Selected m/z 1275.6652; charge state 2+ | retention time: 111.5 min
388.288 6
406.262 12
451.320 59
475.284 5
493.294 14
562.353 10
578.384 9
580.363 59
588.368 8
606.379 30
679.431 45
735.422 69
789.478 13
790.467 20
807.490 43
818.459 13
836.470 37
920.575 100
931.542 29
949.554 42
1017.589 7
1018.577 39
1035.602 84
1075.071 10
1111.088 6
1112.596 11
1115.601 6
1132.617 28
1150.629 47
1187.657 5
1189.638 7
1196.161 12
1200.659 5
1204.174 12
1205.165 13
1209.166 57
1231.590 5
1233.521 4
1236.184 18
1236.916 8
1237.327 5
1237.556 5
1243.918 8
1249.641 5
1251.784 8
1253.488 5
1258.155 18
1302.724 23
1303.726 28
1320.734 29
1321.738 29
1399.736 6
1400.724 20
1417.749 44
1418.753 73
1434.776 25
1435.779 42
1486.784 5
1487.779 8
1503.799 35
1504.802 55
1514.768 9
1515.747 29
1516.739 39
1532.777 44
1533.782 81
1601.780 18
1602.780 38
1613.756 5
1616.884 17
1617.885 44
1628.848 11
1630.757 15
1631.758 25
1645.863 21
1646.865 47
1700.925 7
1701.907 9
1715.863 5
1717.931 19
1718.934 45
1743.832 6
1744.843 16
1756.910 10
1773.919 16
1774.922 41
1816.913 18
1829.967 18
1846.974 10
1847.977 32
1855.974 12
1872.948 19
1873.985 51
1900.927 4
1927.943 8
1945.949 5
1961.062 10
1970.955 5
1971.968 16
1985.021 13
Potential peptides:
1. [TMTpro]-TSIETIS[Phospho]NGIDDIQVEK[TMTpro] (firm)
Molecular formula: C94[13C]14H183N22[15N]4O41P | Calculated monoisotopic mass: 2549.3123 Da | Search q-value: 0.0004 | Neutral mass: 2549.316 Da | Stretches of unproven order: G9-I10
Annotated peaks:
ion	m/z
y5	920.575
y6	1035.602
b12-H3PO4 isotope	1533.782
b11-H3PO4 isotope	1418.753
b4	735.422
y2	580.363
y1	451.320
y11-H3PO4 isotope	1504.802
y7	1150.629
y3	679.431
b12-H3PO4	1532.777
b11-H3PO4	1417.749
y4	807.490
b6	949.554
y10 isotope	1435.779
b7-H3PO4	1018.577
b5	836.470
y11-H3PO4	1503.799
b3	606.379
b6-H2O	931.542
y9 isotope	1321.738
y9	1320.734
b10-H3PO4 isotope	1303.726
b8-H3PO4	1132.617
y10	1434.776
b12 isotope	1631.758
b10-H3PO4	1302.724
b13-H3PO4	1645.863
y4-NH3	790.467
y13-H3PO4	1717.931
y11	1601.780
y12-H3PO4	1616.884
b14-H3PO4	1773.919
b12	1630.757
b2	493.294
y4-H2O	789.478
b5-H2O	818.459
b1	406.262
y2-H2O	562.353
y14-H3PO4	1846.974
a3	578.384
b3-H2O	588.368
b9-H3PO4	1189.638
y6-H2O	1017.589
b13	1743.832
b15	1970.955
b2-H2O	475.284

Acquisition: Sampled organism(s): Plasmodium falciparum 3D7. Proteolysis was carried out with trypsin. Instrument: Orbitrap Eclipse (fragmentation by CID).